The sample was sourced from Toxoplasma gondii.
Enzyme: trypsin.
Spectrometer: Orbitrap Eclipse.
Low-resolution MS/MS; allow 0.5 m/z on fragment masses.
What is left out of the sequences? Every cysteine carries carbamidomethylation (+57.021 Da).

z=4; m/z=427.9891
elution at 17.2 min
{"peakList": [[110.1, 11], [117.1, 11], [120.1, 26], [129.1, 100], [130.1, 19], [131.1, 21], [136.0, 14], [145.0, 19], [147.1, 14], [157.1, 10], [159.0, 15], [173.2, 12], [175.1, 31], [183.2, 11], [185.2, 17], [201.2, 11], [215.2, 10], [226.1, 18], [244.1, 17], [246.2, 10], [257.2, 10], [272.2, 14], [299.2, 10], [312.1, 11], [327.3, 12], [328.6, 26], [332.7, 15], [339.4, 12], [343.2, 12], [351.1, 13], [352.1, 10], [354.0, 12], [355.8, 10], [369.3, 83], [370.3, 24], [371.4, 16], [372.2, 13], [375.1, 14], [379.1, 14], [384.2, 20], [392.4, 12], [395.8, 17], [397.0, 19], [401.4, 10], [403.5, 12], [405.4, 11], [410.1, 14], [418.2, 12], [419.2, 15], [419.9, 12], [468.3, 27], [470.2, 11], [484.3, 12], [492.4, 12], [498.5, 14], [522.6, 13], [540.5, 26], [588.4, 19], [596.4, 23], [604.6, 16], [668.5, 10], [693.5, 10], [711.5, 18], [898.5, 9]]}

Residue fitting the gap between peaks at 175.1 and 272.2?
With a residue mass of 97.1, proline (P) matches the gap of 97.1.

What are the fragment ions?
175.1	y1+
272.2	y2+
369.3	y3+
468.3	y4+
596.4	y5+
711.5	y6+
540.5	y10++
604.6	y11++
668.5	y13++
145.0	b2+
157.1	y1-H2O+
117.1	a2+
370.3	y3+ isotope

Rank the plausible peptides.
GSASAGAKPSALDKVPPR
Estimated confidence: 99%
Other contenders: n/a

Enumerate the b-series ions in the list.
b2.

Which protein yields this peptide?
Calmodulin (CAM1, A0A125YXA6), residues 5 to 22.